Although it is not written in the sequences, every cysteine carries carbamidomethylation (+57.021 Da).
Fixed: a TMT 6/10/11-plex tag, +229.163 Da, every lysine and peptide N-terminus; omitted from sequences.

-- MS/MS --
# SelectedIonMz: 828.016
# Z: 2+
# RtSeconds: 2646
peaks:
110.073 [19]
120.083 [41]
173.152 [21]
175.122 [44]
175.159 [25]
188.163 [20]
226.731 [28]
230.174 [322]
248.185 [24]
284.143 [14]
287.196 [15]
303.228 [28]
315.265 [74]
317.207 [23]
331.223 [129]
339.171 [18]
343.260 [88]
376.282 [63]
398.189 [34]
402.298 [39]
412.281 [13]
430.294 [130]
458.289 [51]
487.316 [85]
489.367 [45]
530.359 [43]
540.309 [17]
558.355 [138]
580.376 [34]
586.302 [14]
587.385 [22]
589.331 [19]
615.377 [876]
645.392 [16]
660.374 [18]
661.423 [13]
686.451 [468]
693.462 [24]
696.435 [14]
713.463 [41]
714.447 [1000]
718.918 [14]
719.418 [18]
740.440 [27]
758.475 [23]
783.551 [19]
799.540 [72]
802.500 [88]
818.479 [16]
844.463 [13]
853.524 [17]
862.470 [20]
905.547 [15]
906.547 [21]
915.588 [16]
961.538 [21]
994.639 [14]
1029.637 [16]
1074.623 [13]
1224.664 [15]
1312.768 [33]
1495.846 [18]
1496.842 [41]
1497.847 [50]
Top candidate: LPWNLPTDLK [90%]
Modifications: only the fixed ones
Molecular formula: C73[13C]8H129N15[15N]2O19
Backbone bonds with an ion: 6 of 9
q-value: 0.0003
Peak labels:
m/z 376.282: y1
m/z 489.367: y2
m/z 802.500: y5
m/z 915.588: y6
m/z 1029.637: y7
m/z 1312.768: y9
m/z 343.260: b1
m/z 740.440: b4
m/z 853.524: b5
m/z 315.265: a1
m/z 230.174: whole tag
Another precursor seems to contribute: IDMATTVLGFK, 2+, precursor 827.50. Ions: b2 458.289, y3 580.376, b3 589.331, b4 660.374, y4 693.462, b6 862.470, b7 961.538, y7 994.639, b8 1074.623

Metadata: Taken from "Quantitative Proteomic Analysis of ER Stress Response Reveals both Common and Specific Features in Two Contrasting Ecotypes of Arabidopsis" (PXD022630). Sample: Arabidopsis thaliana. Experimental condition: material: whole seedlings. Protein cleavage by trypsin. The peptide ions were fragmented by HCD; the mass spectrometer was Q Exactive.